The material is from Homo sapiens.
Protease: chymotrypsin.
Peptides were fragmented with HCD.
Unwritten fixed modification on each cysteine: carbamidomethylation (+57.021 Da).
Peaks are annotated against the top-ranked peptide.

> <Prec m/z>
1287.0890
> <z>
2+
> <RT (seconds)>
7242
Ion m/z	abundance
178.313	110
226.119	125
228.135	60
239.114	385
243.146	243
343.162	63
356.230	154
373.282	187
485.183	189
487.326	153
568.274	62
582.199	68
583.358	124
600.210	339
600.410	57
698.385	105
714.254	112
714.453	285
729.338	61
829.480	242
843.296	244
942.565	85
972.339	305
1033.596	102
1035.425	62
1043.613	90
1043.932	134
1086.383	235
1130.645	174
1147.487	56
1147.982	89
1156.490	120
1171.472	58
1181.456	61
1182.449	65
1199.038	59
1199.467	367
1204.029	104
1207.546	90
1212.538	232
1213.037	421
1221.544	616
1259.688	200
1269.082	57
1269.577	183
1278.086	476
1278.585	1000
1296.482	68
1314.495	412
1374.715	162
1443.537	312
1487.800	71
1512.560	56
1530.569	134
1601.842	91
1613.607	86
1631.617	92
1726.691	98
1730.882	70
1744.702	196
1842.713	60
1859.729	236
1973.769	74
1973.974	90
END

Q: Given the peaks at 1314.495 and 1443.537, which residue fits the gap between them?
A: The residue mass of glutamate (E) is 129.043, which matches the gap of 129.042.

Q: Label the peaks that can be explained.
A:
- y3, 373.282
- y4, 487.326
- y5, 600.410
- y6, 714.453
- y7, 829.480
- y8, 942.565
- y9, 1043.613
- y10, 1130.645
- y11, 1259.688
- y12, 1374.715
- y13, 1487.800
- y14, 1601.842
- y15, 1730.882
- y17, 1973.974
- b2, 239.114
- b4, 485.183
- b5, 600.210
- b6, 714.254
- b7, 843.296
- b8, 972.339
- b9, 1086.383
- b10, 1199.467
- b11, 1314.495
- b12, 1443.537
- b13, 1530.569
- b14, 1631.617
- b15, 1744.702
- b16, 1859.729
- b17, 1973.769
- b18^2+, 1043.932
- b21^2+, 1221.544
- b5-H2O, 582.199
- b10-H2O, 1181.456
- b10-NH3, 1182.449
- b11-H2O, 1296.482
- b13-H2O, 1512.560
- b14-H2O, 1613.607
- b15-H2O, 1726.691
- b16-NH3, 1842.713
- b18-NH3^2+, 1035.425
- b20-NH3^2+, 1156.490
- b21-H2O^2+, 1212.538
- b21-NH3^2+, 1213.037
- a10, 1171.472
- p-H2O^2+, 1278.086
- p-NH3^2+, 1278.585
- NL internal, 228.135
- NK internal, 243.146
- NLD internal, 343.162
- LNK internal, 356.230

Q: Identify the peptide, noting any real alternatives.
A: HTMDDNEENLDESTIDNLNKIL
Confidence in the match: 0.99
Close rivals: none

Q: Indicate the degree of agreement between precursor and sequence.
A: Since the calculated m/z is 1287.0872, the error works out to +1.4 ppm.

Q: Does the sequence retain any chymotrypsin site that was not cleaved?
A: The count is 2, after L10 and L18.

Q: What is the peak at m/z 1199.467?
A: At m/z 1199.467: b10, corresponding to the first 10 residues (HTMDDNEENL), charge 1+.

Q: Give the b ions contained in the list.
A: b2, b4, b5, b6, b7, b8, b9, b10, b11, b12, b13, b14, b15, b16, b17, b18 and b21.